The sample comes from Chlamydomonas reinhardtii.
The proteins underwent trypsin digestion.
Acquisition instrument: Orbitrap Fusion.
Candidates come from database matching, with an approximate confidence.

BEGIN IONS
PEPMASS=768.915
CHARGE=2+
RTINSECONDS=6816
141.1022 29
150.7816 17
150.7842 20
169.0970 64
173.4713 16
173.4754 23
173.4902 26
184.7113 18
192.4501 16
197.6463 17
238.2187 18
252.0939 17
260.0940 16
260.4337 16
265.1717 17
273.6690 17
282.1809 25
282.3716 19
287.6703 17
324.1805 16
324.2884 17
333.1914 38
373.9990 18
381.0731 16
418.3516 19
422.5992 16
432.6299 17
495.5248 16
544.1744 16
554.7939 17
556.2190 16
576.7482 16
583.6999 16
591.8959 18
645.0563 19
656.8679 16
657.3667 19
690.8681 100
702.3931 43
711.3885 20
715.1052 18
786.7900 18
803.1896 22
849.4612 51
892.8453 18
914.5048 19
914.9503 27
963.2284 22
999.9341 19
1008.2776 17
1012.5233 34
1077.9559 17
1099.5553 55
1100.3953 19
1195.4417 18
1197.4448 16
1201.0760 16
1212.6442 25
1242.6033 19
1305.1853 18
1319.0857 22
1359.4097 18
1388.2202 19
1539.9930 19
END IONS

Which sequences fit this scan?
* GVPALSYFGNVVWK	0.99

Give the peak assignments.
333.1914 -> y(2) +WK | 702.3931 -> y(6) | 849.4612 -> y(7) +F | 1012.5233 -> y(8) +Y | 1099.5553 -> y(9) +S | 1212.6442 -> y(10) +L | 690.8681 -> y(12)^2+ +PA | 282.1809 -> int(PAL)